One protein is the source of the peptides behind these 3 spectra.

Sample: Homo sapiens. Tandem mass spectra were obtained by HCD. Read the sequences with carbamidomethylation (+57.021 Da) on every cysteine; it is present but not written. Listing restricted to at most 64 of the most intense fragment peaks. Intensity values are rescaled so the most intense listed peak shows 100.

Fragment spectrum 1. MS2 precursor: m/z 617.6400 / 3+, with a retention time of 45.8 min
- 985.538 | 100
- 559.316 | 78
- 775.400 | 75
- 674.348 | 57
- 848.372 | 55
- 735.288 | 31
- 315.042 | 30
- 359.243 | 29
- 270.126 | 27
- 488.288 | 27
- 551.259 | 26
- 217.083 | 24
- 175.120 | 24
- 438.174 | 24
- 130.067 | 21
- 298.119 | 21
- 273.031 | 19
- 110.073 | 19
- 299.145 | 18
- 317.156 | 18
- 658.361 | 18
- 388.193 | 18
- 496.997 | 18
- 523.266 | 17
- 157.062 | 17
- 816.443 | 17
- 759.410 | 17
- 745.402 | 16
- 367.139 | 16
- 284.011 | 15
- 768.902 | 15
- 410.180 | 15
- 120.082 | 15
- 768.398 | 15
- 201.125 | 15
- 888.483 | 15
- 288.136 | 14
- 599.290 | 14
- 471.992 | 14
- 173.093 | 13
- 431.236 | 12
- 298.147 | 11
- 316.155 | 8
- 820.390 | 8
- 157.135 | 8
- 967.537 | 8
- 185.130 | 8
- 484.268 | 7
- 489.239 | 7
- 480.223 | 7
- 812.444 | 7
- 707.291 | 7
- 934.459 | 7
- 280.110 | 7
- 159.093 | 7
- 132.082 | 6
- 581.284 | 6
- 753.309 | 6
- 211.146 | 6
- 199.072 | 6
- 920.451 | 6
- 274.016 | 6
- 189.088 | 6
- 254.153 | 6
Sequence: EWADNHLPLTDAELAR, very strong, 99%
Ions assigned: Imm-H 110.073, internal LA-CO 157.135, Imm-W 159.093, y1 175.120, internal LA 185.130, internal TD-CO 189.088, internal TD-H2O 199.072, internal LP 211.146, internal TD 217.083, a2 288.136, b2-H2O 298.119, y3 359.243, internal DNH 367.139, internal ADNH 438.174, internal DNHL 480.223, y9-H2O²⁺ 484.268, y4 488.288, y5 559.316, y6 674.348, b6-H2O 735.288, b6 753.309, y14²⁺ 768.398, y14²⁺+i 768.902, y7 775.400, b7-H2O 848.372, y8 888.483, y9-H2O 967.537, y9 985.538

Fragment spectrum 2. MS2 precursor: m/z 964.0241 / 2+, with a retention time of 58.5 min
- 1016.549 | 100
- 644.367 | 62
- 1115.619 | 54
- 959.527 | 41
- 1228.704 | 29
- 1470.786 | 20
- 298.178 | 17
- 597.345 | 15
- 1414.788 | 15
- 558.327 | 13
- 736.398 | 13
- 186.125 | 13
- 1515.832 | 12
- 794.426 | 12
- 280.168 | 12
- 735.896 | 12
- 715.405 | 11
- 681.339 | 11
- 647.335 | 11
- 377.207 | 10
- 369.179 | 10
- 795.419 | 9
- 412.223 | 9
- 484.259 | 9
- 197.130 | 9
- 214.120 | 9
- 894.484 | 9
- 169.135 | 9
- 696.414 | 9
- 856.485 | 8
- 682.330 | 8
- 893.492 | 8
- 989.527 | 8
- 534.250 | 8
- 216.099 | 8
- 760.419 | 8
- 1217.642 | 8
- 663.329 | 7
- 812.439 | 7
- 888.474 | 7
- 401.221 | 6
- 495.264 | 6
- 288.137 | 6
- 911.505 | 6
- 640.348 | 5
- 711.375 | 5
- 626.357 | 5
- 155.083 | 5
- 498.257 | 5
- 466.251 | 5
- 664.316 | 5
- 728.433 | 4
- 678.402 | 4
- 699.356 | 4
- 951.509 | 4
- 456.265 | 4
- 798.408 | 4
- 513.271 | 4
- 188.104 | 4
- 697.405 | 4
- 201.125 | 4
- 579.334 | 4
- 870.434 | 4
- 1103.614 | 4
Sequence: NTPVTWLVGPFAPGITEK, very strong, 99%
Ions assigned: internal GP 155.083, internal PV-CO 169.135, a2 188.104, internal PV 197.130, internal VT 201.125, b2 216.099, internal TPV-H2O 280.168, internal TW 288.137, internal TPV 298.178, y3 377.207, internal TWL 401.221, b4 412.223, internal WLVG 456.265, internal PVTW 484.259, b5-H2O 495.264, internal PGITE 498.257, b5 513.271, internal PVTWL 597.345, y6-H2O 626.357, y6 644.367, b6-H2O 681.339, b6-NH3 682.330, internal PVTWLV 696.414, b6 699.356, y7 715.405, b7-H2O 794.426, b7 812.439, y16²⁺ 856.485, b8-H2O 893.492, b8-NH3 894.484, b8 911.505, b9-NH3 951.509, y9 959.527, y10 1016.549, y11 1115.619, y12 1228.704, y13 1414.788, y14 1515.832

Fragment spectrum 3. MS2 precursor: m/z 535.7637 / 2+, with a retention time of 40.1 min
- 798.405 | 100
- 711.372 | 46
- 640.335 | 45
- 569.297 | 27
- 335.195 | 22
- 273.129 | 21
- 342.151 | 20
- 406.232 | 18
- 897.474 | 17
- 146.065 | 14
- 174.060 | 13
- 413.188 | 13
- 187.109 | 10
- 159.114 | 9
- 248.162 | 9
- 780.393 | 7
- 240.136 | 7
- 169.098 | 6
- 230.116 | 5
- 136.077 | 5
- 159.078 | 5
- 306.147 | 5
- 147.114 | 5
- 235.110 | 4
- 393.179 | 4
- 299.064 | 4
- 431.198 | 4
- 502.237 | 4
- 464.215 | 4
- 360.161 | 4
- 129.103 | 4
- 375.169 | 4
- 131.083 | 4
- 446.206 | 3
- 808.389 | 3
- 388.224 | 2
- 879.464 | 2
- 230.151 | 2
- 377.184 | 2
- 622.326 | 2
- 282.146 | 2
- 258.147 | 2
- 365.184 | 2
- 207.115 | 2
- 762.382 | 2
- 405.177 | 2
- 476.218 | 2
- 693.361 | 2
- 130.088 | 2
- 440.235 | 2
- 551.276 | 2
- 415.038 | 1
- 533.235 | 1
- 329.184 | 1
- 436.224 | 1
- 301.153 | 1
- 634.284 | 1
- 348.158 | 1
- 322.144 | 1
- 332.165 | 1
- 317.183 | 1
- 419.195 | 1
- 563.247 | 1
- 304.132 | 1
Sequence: [Acetyl]-MVSAAYASTK, very strong, 99%
Ions assigned: y1-H2O 129.103, y1-NH3 130.088, internal SA-CO 131.083, Imm-Y 136.077, a1 146.065, y1 147.114, internal SA 159.078, internal VS-CO 159.114, internal VS-H2O 169.098, b1 174.060, internal VS 187.109, internal AY-CO 207.115, internal SAA 230.116, y2-H2O 230.151, internal AY 235.110, internal VSA-H2O 240.136, y2 248.162, internal VSA 258.147, b2 273.129, internal YAS-H2O 304.132, internal AAY 306.147, y3-H2O 317.183, internal YAS 322.144, internal VSAA 329.184, a3 332.165, y3 335.195, b3-H2O 342.151, b3 360.161, internal AAYA 377.184, y4-H2O 388.224, internal SAAY 393.179, y4 406.232, b4-H2O 413.188, b4 431.198, y9-H2O²⁺ 440.235, b5 502.237, y5 569.297, y6-H2O 622.326, y6 640.335, y7-H2O 693.361, y7 711.372, y8-H2O 780.393, y8 798.405, y9-H2O 879.464, y9 897.474

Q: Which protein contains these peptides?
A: Perilipin-3 (PLIN3, O60664).

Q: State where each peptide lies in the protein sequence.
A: MVSAAYASTK (41-50), EWADNHLPLTDAELAR (198-213), NTPVTWLVGPFAPGITEK (411-428).

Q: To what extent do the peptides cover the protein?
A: Coverage by residue: 44 of 434 (10%).